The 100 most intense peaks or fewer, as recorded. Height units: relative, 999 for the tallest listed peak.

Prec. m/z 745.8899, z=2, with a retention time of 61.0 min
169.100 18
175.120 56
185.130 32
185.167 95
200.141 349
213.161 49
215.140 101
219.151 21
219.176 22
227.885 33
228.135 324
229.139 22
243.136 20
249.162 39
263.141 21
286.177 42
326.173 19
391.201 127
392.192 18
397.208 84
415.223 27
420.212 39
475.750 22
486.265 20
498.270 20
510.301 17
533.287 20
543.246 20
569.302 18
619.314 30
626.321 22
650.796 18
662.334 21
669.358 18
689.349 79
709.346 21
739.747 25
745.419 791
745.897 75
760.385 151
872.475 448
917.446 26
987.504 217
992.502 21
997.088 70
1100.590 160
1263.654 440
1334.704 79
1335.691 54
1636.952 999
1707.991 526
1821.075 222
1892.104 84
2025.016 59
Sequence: [+57.0215]-VAYLDPLELSEGK
P(correct): 80%
Close rivals: other 20%
Observed mass: 1489.765 Da
Explained peaks: 420.212 [y4]; 662.334 [y6]; 872.475 [y8]; 987.504 [y9]; 1100.590 [y10]; 1263.654 [y11]; 1334.704 [y12]; 228.135 [b2]; 391.201 [b3]; 619.314 [b5]; 200.141 [a2]; 745.897 [prec++]; 215.140 [int. LE-CO]; 243.136 [int. LE]; 326.173 [int. LDP]; 229.139 [b2 M+1]

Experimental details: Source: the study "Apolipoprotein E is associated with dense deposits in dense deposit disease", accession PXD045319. Organism(s): Homo sapiens. Experimental condition: material: laser-microdissected glomeruli (FFPE kidney biopsy); clinical group: dense deposit disease. Proteolysis: trypsin.